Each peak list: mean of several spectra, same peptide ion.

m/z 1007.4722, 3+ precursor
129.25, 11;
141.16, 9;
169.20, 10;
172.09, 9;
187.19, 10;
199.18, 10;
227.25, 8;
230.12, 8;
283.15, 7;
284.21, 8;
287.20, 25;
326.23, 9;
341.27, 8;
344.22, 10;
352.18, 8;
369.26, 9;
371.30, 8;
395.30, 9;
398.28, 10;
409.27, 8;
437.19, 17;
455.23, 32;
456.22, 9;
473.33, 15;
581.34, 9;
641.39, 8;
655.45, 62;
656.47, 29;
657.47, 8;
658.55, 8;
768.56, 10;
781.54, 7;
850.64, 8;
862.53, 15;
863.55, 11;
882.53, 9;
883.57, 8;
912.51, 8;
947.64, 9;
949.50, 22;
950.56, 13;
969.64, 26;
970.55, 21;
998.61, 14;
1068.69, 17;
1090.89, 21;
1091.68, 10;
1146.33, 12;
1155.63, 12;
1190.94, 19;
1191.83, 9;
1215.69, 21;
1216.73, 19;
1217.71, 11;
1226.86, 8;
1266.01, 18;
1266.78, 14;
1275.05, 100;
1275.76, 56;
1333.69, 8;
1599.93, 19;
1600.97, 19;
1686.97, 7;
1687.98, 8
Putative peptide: GGGDGEPAAEGGAGGGHSPSTVFVSNLPYTFK (very strong, 99%)
Modified residues: none; Molecular formula: C132H194N36O46; Share of listed intensity explained: 56%; Residues whose order the peaks leave open: P7-A8, A9-E10, G11-H17, P19-V22, P28-Y29, T30-K32
Matched peaks:
395.30 → y3
655.45 → y5
768.56 → y6
882.53 → y7
969.64 → y8
1068.69 → y9
1215.69 → y10
1599.93 → y14
1686.97 → y15
1090.89 → y22^2
1190.94 → y24^2
1275.05 → y26^2
172.09 → b3
287.20 → b4
344.22 → b5
473.33 → b6
641.39 → b8
129.25 → y1-H2O
1146.33 → y23-H2O^2
326.23 → b5-H2O
455.23 → b6-H2O
912.51 → y16^2 or y28^3
456.22 → b6-H2O isotope
656.47 → y5 isotope
1216.73 → y10 isotope
1600.97 → y14 isotope
1687.98 → y15 isotope

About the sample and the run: Source organism: Zea mays. MS2 fragmentation method: HCD. The fragment scans are low resolution (about ±0.5 m/z).